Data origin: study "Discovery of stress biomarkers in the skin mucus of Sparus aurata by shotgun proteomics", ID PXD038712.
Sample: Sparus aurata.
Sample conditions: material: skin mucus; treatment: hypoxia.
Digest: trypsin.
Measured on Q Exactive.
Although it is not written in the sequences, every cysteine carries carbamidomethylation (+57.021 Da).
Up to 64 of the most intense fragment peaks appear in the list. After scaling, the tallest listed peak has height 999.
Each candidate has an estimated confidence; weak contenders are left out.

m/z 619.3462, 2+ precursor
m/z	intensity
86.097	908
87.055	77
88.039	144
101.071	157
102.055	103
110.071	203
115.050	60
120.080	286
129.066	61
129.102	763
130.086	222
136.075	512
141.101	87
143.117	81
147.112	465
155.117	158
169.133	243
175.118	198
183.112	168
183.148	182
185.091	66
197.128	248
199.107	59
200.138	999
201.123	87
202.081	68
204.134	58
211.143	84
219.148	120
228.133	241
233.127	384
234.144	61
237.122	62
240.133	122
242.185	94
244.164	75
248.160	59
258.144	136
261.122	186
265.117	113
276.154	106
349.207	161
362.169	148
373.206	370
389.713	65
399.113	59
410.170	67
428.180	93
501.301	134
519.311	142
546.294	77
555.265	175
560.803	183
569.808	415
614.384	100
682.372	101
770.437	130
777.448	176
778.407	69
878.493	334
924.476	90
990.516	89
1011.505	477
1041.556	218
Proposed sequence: VPYTYLKPEK
Confidence: very strong
Modified residues: none; Cleavages seen: 9 of 9; Stretches of unproven order: none
What each peak is: 86.097: Imm-L/I, 102.055: Imm-E, 129.102: y1-18, 130.086: y1-17, 136.075: Imm-Y, 147.112: y1, 169.133: a2, 197.128: b2, 258.144: y2-18, 276.154: y2, 362.169: internal-PYT, 373.206: y3, 410.170: internal-YTY-18, 428.180: internal-YTY, 501.301: y4, 546.294: b9(2+), 560.803: y9-18(2+), 569.808: y9(2+), 614.384: y5, 777.448: y6, 878.493: y7, 1041.556: y8